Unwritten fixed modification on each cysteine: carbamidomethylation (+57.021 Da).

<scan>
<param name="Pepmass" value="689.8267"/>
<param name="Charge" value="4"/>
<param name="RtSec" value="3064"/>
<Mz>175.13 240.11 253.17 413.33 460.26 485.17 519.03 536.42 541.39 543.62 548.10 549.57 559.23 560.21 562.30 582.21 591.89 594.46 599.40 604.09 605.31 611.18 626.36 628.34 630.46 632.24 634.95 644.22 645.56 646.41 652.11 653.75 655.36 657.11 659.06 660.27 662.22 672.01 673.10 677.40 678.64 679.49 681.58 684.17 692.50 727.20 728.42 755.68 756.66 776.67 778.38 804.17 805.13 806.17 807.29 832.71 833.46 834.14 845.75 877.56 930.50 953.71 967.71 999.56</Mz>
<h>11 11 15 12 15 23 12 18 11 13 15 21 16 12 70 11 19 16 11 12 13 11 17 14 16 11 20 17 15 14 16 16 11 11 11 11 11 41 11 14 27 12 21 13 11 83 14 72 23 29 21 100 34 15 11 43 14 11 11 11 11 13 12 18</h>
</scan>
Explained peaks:
804.17	y14++
727.20	y12++
755.68	y13++
832.71	y15++
591.89	y4+
175.13	y1+
Likeliest peptide: EKEANDENYGPGPSLRPPNVACWR
Confidence in the match: near certain, 99%
Also possible: none found
PTMs: only the fixed ones; Molecular formula: C118H178N36O39S; Mass error: +0.2 ppm; Intensity explained: 26%; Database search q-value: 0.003; Species: Mus musculus

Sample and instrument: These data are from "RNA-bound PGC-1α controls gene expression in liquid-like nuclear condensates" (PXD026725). Material from Mus musculus was analysed. Protease for the digest: trypsin. Expect fragment mass errors of up to 0.5 m/z.